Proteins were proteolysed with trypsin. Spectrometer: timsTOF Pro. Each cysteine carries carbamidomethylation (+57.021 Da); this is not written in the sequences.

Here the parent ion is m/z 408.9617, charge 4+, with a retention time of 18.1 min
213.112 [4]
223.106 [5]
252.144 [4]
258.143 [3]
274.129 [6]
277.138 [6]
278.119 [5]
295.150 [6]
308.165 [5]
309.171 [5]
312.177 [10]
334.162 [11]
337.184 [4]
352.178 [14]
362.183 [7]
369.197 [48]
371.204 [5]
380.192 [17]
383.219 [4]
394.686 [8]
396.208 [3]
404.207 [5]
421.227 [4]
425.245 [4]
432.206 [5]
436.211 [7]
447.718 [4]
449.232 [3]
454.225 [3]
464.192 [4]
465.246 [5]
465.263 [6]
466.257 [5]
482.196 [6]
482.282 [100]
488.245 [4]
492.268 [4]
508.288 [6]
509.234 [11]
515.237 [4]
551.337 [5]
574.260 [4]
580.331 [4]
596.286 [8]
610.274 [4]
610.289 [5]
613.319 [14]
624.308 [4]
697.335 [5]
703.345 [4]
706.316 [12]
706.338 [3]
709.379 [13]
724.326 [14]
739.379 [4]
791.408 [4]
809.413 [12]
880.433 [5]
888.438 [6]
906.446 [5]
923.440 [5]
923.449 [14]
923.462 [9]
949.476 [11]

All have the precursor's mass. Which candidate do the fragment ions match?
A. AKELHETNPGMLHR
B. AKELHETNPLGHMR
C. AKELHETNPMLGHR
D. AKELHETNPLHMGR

Final answer: C, AKELHETNPMLGHR.

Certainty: firm, 99%
Labelled peaks: 258.143 [int. KE] | 295.150 [y2-NH3] | 312.177 [y2] | 352.178 [y9+++] | 362.183 [int. ELH-H2O] | 369.197 [y3] | 380.192 [int. ELH] | 396.208 [b7-H2O++] | 425.245 [b4-NH3] | 454.225 [y8-H2O++] | 465.263 [y4-NH3] | 482.196 [int. HETN] | 482.282 [y4] | 508.288 [int. KELH] | 509.234 [int. ELHE] | 596.286 [y10++] | 613.319 [y5] | 624.308 [b11-NH3++] | 791.408 [b7-H2O] | 809.413 [b7] | 923.462 [b8]